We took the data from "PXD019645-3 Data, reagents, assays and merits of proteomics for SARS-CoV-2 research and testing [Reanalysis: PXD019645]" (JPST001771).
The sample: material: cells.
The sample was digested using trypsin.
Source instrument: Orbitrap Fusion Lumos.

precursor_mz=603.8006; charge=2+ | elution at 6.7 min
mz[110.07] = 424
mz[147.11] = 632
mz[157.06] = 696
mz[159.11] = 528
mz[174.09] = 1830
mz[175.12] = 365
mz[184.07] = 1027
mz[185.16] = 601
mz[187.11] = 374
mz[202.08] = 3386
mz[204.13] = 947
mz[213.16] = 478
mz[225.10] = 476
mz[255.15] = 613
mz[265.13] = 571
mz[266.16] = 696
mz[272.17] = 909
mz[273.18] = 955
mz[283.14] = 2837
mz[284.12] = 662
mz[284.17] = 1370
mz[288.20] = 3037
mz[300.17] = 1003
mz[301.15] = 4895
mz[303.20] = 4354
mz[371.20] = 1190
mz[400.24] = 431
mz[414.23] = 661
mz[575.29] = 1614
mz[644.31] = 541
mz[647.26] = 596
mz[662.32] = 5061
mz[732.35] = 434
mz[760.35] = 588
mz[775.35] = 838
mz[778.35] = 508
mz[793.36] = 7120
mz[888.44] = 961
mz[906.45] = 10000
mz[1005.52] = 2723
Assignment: NSVLMSGFSHK, 0.99
Calculated monoisotopic mass: 1205.5863 Da
Explained intensity: 75%
Cleavages seen: 8 of 10
Observed mass: 1205.587 Da
Fragment assignments: 906.45 y(8), 793.36 y(7), 662.32 y(6), 301.15 b(3), 202.08 b(2), 283.14 b(3)-H2O, 1005.52 y(9), 174.09 a(2), 575.29 y(5), 284.17 y(2), 371.20 y(3), 184.07 b(2)-H2O, 888.44 y(8)-H2O, 775.35 y(7)-H2O, 266.16 y(2)-H2O, 414.23 b(4), 147.11 y(1), 185.16 int VL-CO, 644.31 y(6)-H2O, 159.11 int SV-CO, 213.16 int VL, 225.10 int SH, 110.07 imm(H), 187.11 int SV